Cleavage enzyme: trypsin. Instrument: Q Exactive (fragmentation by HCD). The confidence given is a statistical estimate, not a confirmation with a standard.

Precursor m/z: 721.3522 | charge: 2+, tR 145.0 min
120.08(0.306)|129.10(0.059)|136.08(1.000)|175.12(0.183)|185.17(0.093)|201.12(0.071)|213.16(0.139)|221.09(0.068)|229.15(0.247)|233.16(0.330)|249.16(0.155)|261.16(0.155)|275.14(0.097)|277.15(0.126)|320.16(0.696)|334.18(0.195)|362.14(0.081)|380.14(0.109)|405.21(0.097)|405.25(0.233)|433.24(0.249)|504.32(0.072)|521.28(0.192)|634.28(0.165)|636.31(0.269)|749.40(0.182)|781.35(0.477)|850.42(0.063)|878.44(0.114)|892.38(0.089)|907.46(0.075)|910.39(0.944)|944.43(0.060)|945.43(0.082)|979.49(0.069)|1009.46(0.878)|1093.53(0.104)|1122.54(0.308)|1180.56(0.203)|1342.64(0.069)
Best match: VGYLVEFNDTER - 99%
Modifications: none | Chemical formula: C64H96N16O22 | Mass error: +0.9 ppm | Bonds covered: 7 of 11 | Precursor neutral mass: 1440.690 Da
Matched peaks: 136.08 (immonium Y), 910.39 (y7), 1009.46 (y8), 320.16 (b3), 781.35 (y6), 1122.54 (y9), 120.08 (immonium F), 433.24 (b4), 405.25 (a4), 334.18 (internal-GYL), 175.12 (y1), 634.28 (y5), 249.16 (internal-YL-CO), 213.16 (internal-LV), 277.15 (internal-YL), 405.21 (y3), 185.17 (internal-LV-CO), 892.38 (y7-H2O), 221.09 (internal-GY), 129.10 (a2)